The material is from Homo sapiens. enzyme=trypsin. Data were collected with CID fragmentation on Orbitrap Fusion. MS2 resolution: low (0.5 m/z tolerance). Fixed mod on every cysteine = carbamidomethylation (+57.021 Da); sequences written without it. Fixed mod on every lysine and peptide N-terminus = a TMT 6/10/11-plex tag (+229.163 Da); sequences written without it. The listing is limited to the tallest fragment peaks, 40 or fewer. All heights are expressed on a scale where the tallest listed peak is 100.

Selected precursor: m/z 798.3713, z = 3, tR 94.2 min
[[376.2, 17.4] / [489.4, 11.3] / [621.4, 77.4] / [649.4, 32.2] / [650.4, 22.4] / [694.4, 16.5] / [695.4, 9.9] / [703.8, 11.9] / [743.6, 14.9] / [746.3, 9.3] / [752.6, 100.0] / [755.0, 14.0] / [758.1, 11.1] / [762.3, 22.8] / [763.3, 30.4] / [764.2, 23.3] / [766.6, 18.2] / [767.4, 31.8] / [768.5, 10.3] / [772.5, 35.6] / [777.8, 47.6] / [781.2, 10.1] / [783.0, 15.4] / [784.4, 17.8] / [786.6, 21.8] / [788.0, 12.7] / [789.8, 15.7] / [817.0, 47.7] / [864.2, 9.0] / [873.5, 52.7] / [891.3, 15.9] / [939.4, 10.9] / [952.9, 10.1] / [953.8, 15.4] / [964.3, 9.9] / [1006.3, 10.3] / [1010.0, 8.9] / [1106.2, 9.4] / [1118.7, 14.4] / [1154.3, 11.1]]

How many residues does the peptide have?
Residue count: 15.

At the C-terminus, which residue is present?
Lysine, written K.

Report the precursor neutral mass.
2392.092 Da, calculated as (m/z − 1.00728) × 3.

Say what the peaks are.
y1 = 376.2, y2 = 489.4, y3 = 649.4, b9++ or y9-H2O++ = 694.4, y9++ = 703.8, y4 = 762.3, y5 = 891.3, b13++ = 952.9, y6 = 1006.3

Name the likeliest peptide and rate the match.
1. SYTSCCHDFDELCLK (confident)

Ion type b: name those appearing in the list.
b13.